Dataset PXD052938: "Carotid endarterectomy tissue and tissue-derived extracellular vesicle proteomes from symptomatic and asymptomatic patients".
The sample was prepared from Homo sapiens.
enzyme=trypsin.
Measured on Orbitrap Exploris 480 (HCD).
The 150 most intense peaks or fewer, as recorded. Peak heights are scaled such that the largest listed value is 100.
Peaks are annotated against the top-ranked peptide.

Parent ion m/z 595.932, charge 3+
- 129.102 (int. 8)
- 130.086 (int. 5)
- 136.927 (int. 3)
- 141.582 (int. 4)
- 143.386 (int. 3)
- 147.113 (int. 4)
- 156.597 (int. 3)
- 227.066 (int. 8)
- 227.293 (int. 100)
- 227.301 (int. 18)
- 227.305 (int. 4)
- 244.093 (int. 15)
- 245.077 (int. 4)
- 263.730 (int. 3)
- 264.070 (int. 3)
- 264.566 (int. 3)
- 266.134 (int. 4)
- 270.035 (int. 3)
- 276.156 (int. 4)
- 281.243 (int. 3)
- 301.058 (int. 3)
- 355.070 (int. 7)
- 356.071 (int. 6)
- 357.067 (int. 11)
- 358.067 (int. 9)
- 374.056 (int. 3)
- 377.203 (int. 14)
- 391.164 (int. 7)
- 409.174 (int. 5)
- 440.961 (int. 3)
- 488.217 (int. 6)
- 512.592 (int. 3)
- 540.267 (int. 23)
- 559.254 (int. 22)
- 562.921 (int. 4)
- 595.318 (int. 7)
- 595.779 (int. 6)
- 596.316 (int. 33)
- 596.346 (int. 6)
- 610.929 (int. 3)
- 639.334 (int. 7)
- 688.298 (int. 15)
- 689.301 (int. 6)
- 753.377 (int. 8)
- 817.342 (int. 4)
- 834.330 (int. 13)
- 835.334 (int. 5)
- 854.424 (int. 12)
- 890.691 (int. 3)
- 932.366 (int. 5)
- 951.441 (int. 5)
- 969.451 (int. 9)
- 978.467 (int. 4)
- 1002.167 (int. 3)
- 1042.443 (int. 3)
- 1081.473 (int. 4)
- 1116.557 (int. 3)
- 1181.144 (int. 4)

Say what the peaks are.
y1 147.113
y2 276.156
y3 377.203
y4 540.267
y5 639.334
y6 753.377
y7 854.424
y8 969.451
b3 391.164
b4 488.217
b5 559.254
b6 688.298
b7 817.342
b7(2+) 409.174
b8 932.366
y1-H2O 129.102
y1-NH3 130.086
y8-H2O 951.441
y9-NH3 1081.473
b6 isotope 689.301

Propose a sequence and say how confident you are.
KM(ox)DPAEEDTNVYTEK (confident, 99%)

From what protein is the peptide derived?
Syndecan-2 (SDC2, P34741), residues 120 to 134.